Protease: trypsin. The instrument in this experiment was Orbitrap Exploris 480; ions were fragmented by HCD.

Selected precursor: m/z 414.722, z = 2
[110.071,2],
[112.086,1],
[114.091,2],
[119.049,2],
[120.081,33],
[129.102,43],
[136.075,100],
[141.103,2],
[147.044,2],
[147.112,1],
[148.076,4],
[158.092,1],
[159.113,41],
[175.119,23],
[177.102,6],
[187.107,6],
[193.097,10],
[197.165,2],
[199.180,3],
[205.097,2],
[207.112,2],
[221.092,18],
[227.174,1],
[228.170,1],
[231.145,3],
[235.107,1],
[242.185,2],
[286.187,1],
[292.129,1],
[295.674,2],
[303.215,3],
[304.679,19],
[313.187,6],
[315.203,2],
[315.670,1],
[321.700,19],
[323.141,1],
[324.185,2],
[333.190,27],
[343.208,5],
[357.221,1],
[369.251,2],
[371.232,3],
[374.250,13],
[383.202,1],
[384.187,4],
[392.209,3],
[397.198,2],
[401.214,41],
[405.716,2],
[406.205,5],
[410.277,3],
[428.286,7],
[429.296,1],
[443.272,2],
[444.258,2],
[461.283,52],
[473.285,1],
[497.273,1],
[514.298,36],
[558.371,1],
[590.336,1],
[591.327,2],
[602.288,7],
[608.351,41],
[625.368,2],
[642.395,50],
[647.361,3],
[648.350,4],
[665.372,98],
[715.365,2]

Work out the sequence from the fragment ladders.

The precursor's neutral mass is 827.429 Da, given m/z 414.722 and charge 2+.

y ions: C-terminus first, starting mass water plus a proton (19.018):
y1 175.119: +156.101 = R
y2 303.215: +128.096 = K
y3 374.250: +71.035 = A
y4 461.283: +87.033 = S
y5 608.351: +147.068 = F
y6 665.372: +57.021 = G
From the last y ion to the whole peptide (MH+): 163.06 = Y

This spectrum was matched to YGFSAKR, which has a computed mass of 827.429 Da.

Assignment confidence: confident, 99%
Peaks accounted for: immonium Y 136.075, y6 665.372, y4 461.283, y5 608.351, immonium F 120.081, y6^2+ 333.190, y1 175.119, y5^2+ 304.679, b2 221.092, y3 374.250, a2 193.097, GF-CO internal 177.102, parent-NH3^2+ 406.205, y6-NH3 648.350, y2 303.215, y4^2+ 231.145, y6-H2O 647.361, y4-NH3 444.258, y5-H2O^2+ 295.674, FS-CO internal 207.112, parent-H2O^2+ 405.716, y6-H2O^2+ 324.185, y5-NH3 591.327, GF internal 205.097, y4-H2O 443.272, y2-NH3 286.187, FS internal 235.107, y5-H2O 590.336, GFS internal 292.129, y1-NH3 158.092, y3-NH3 357.221, immonium R-NH3 112.086
Further peaks fit a co-eluting peptide: SVKLPER, charge 2, m/z 414.75; its peaks: b2 187.107, b3 315.203, y3 401.214, b4 428.286, y4 514.298, y5 642.395